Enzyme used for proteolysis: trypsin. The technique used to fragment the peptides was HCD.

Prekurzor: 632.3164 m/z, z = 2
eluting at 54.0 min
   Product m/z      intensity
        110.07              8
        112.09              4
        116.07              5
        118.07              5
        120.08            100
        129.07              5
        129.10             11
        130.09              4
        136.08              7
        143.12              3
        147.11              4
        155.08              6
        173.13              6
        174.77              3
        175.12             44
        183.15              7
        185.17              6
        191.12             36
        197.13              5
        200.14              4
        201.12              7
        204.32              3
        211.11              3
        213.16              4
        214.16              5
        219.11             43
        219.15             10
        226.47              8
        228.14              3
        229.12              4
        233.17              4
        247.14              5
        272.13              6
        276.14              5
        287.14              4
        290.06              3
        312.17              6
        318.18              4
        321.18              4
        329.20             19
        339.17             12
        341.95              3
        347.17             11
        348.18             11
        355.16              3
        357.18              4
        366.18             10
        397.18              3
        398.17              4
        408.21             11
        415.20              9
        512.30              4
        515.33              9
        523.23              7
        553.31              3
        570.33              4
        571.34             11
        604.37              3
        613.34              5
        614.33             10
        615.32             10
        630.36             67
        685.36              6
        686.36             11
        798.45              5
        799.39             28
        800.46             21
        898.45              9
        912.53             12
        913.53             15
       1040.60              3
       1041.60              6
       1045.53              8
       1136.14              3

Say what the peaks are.
120.08 (immonium F), 219.11 (b2), 191.12 (a2), 799.39 (y7), 348.18 (b3-H2O), 129.10 (y1-H2O), 408.21 (y4), 366.18 (b3), 898.45 (y8), 1045.53 (y9), 136.08 (immonium Y), 523.23 (y5), 147.11 (y1), 318.18 (int AFV), 321.18 (y3), 130.09 (y1-NH3)

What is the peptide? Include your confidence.
FAFVLYDSSSK
Probability: 0.99
Lower-ranked matches: -

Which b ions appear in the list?
b2 and b3.

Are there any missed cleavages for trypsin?
Missed cleavages: none.

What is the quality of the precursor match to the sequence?
The calculated m/z is 632.3164, so the error is 0.0 ppm.

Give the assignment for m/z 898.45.
Peak m/z 898.45 -> y8: the last 8 residues (VLYDSSSK), charge 1+.